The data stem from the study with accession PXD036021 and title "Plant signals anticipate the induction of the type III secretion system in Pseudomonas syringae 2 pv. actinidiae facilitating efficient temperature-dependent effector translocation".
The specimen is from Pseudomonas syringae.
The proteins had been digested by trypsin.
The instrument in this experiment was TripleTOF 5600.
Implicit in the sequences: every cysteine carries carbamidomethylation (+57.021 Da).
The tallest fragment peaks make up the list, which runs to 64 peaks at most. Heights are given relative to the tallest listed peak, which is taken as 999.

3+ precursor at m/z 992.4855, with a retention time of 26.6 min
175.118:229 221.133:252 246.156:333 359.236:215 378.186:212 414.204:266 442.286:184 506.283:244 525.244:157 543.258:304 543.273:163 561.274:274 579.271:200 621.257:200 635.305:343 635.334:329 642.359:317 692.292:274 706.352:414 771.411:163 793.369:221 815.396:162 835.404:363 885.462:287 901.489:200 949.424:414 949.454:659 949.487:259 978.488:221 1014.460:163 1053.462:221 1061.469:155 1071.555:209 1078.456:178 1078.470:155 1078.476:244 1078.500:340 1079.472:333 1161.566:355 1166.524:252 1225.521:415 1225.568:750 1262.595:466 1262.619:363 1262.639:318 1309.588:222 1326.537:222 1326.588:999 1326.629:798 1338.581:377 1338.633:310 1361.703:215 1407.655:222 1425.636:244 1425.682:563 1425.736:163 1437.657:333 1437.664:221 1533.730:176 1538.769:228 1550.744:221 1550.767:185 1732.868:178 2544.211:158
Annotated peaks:
mz,ion
175.118,y1 +R
246.156,y2 +A
359.236,y3 +I
506.283,y4 +M(ox)
635.305,y5 +E
706.352,y6 +A
835.404,y7 +E
949.454,y8 +N
1078.476,y9 +E
1225.568,y10 +F
1326.588,y11 +T
1425.682,y12 +V
1538.769,y13 +L
2544.211,y22
579.271,b6
1053.462,b10
1338.581,b13 +IGD
1437.664,b14 +V
1550.744,b15 +L
1061.469,y9-NH3
1262.595,y11-CH4SO
1309.588,y11-NH3
1407.655,y12-H2O
414.204,b5-H2O
561.274,b6-H2O
793.369,b8-H2O
1533.730,b15-NH3
1732.868,b17-H2O
Proposed peptides: {"GATTTFMTNQIGDVLVTFENEAEM(ox)IAR": 0.99}
Modifications: oxidation on M24 | Elemental formula: C127H203N33O45S2 | Precursor mass error: +9.9 ppm | Bond coverage: 17 of 26 | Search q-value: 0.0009 | Measured neutral mass: 2974.435 Da